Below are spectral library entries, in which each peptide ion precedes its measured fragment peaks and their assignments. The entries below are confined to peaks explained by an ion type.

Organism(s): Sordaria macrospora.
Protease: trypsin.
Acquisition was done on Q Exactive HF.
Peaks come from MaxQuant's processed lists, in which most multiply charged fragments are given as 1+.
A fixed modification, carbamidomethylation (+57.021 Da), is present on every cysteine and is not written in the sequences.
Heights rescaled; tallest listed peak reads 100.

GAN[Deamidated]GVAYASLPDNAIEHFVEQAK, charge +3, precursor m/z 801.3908
201.124 : 10 = y2-NH3
218.151 : 26 = y2
228.135 : 16 = internal GVA
244.095 : 18 = b3
301.114 : 26 = b4
304.130 : 31 = internal YAS-H2O
306.146 : 16 = internal AYA
322.140 : 34 = internal YAS
327.129 : 28 = internal PDN
343.159 : 22 = internal AN[Deamidated]GV
372.191 : 52 = a5
382.175 : 17 = b5-H2O
393.178 : 12 = internal AYAS
398.164 : 20 = internal PDNA
400.182 : 31 = b5
443.228 : 24 = a6
453.210 : 11 = b6-H2O
457.241 : 7 = y4-H2O
471.222 : 13 = b6
475.252 : 30 = y4
511.253 : 7 = internal PDNAI
574.322 : 14 = y5
721.391 : 23 = y6
749.370 : 26 = y13++
858.448 : 44 = y7
987.490 : 36 = y8
1100.573 : 27 = y9
1171.621 : 11 = y10
1285.646 : 11 = y11
1497.734 : 100 = y13
Estimated confidence: 95%

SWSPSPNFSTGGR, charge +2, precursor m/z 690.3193
115.051 : 23 = internal GG
120.081 : 12 = imm F
157.097 : 48 = internal SP-CO
159.092 : 6 = imm W
167.082 : 5 = internal SP-H2O
175.119 : 14 = y1
185.092 : 59 = internal SP
212.103 : 18 = internal PN
246.124 : 93 = a2
254.114 : 17 = internal SPS-H2O
272.124 : 11 = internal SPS
274.119 : 100 = b2
289.161 : 13 = y3
359.172 : 3 = internal PNF
361.151 : 12 = b3
390.210 : 5 = y4
477.244 : 21 = y5
624.309 : 16 = y6
738.346 : 7 = y7
835.409 : 67 = y8
922.436 : 22 = y9
1019.490 : 91 = y10
1106.518 : 44 = y11
Estimated confidence: 99%